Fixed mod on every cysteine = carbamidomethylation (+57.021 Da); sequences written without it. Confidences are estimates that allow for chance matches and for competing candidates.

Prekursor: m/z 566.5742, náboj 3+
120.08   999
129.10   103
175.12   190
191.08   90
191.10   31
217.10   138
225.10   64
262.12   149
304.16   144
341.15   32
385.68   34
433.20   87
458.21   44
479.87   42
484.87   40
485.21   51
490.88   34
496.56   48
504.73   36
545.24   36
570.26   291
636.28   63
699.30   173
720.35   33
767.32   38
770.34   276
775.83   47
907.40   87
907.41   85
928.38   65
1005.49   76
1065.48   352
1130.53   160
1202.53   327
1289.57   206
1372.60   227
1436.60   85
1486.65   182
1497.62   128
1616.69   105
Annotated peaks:
ion	m/z
y(1) +R	175.12
y(2) +E	304.16
y(3) +E	433.20
y(4) +H	570.26
y(5) +E	699.30
y(6) +A	770.34
y(6)^2+	385.68
y(7) +H	907.40
y(8)^2+ +T	504.73
y(9) +G	1065.48
y(10) +H	1202.53
y(11) +S	1289.57
y(12) +M(ox)	1436.60
y(13)^2+ +N	775.83
b(2) +FN	262.12
b(8)	928.38
y(5)-18^2+	341.15
y(11)-18^2+	636.28
y(12)-64	1372.60
y(13)-64	1486.65
y(13)-17^2+	767.32
precursor-64^3+	545.24
internal SH	225.10
imm. F	120.08
Match: FNM(ox)SHGTHAEHEER
Confidence in the match: confident
PTMs: oxidation on M3 | Error: -0.3 ppm | Explained intensity: 78% | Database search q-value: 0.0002 | Taxon: Streptomyces rimosus

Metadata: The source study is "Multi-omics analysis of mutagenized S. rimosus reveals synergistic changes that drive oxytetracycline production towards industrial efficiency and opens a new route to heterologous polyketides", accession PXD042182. Sampled organism(s): Streptomyces rimosus subsp. rimosus. Conditions of this sample: material: cells. Protein cleavage by trypsin. Instrument for these spectra: Q Exactive HF. Where isotope peaks gave a fragment's charge, it was converted to its singly charged m/z.